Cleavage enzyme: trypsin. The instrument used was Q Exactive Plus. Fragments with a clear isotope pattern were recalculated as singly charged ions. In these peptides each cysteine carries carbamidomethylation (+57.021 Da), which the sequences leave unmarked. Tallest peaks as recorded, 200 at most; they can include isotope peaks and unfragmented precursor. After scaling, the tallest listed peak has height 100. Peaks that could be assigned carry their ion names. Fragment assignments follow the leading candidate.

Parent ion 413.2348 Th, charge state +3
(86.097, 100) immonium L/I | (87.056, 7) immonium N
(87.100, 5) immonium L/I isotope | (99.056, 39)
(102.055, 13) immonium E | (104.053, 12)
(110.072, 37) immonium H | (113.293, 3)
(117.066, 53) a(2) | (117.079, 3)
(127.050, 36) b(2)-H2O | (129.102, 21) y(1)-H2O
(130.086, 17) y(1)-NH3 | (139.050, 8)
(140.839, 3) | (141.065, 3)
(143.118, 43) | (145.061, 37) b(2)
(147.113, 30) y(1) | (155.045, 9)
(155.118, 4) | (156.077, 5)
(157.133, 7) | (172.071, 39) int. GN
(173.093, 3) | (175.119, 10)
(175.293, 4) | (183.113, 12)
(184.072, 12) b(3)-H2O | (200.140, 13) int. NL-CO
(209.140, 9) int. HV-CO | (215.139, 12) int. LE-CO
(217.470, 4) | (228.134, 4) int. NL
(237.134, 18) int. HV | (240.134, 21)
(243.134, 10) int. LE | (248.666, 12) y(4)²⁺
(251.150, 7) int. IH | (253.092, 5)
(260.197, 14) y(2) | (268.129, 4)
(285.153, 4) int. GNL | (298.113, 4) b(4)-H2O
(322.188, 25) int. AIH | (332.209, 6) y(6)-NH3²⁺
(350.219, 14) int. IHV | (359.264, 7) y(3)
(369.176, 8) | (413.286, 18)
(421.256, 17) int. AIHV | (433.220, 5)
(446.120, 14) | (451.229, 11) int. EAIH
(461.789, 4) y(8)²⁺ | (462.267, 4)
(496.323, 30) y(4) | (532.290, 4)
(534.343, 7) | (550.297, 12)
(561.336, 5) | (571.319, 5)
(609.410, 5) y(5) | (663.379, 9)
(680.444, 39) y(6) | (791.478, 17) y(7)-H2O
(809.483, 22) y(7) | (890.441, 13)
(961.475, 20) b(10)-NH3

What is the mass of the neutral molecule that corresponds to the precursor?
A neutral mass of 1236.683 Da follows from (m/z − 1.00728) × 3.

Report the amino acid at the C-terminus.
K = lysine.

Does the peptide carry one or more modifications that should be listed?
Modifications to report: none.

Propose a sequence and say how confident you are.
1. GSGNLEAIHVIK, very high

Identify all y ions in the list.
y1, y2, y3, y4, y5, y6, y7 and y8.

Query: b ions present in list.
b2.

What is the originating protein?
T-complex protein 1 subunit beta (Cct2, P80314), residues 192 to 203.

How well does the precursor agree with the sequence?
Since the calculated m/z is 413.2348, the error works out to -0.1 ppm.